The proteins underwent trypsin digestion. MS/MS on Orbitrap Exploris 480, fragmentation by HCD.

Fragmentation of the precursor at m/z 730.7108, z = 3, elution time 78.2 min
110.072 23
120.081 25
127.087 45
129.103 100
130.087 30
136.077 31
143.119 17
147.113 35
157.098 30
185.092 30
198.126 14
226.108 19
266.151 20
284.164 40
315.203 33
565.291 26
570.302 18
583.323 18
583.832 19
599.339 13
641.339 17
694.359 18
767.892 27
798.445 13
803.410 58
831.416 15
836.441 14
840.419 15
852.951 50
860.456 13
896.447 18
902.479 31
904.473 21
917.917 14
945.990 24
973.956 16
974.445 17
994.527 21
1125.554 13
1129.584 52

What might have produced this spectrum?
TTPSVVAFTNDGERLVGMPAK (0.90)

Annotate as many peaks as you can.
120.081  imm. F
129.103  y1-H2O
130.087  y1-NH3
147.113  y1
185.092  b2-H2O
266.151  int. PSV-H2O
284.164  int. PSV
315.203  y3
694.359  y13²⁺
767.892  y14²⁺
803.410  y15²⁺
852.951  y16²⁺
902.479  y17²⁺
904.473  b9
945.990  y18²⁺
994.527  y19²⁺